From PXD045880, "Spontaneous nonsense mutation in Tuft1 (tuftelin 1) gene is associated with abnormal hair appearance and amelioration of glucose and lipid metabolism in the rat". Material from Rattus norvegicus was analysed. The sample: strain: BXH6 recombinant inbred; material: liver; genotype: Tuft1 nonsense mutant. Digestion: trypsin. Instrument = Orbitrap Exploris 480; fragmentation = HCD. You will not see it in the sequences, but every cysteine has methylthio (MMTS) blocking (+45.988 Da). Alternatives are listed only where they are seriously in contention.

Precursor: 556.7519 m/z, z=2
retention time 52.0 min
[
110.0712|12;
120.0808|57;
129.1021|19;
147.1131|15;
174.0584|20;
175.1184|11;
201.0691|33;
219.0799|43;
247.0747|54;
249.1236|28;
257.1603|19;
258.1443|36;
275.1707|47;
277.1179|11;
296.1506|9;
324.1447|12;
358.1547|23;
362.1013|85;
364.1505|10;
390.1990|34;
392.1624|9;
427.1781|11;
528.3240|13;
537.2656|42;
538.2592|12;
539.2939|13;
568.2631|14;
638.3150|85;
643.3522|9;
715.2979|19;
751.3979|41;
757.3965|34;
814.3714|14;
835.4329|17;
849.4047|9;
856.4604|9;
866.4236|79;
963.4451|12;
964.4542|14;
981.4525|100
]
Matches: {"MDDLTFDQK": "99%"}
Elemental formula: C47H73N11O18S
Calculated monoisotopic mass: 1111.4856 Da
Precursor error: +3.3 ppm
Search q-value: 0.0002
Protein: Gamma-butyrobetaine dioxygenase (Bbox1, Q9QZU7)
Position in protein: 64-72
Residues whose order the peaks leave open: none
Fragment assignments: y1 147.1131, y2 275.1707, y3 390.1990, y4 537.2656, y5 638.3150, y6 751.3979, y7 866.4236, y8 981.4525, b2 247.0747, b3 362.1013, y1-H2O 129.1021, y2-H2O 257.1603, y2-NH3 258.1443, y7-NH3 849.4047, y8-H2O 963.4451, a2 219.0799, internal TF 249.1236, internal TFD 364.1505, immonium F 120.0808, y8-H2O+i 964.4542
Likely also present: HWPFM(ox)VVNDAGRPK (3+), giving b2 324.1447, y5 528.3240, b4 568.2631, y6 643.3522, b5 715.2979, y7 757.3965, b6 814.3714, y8 856.4604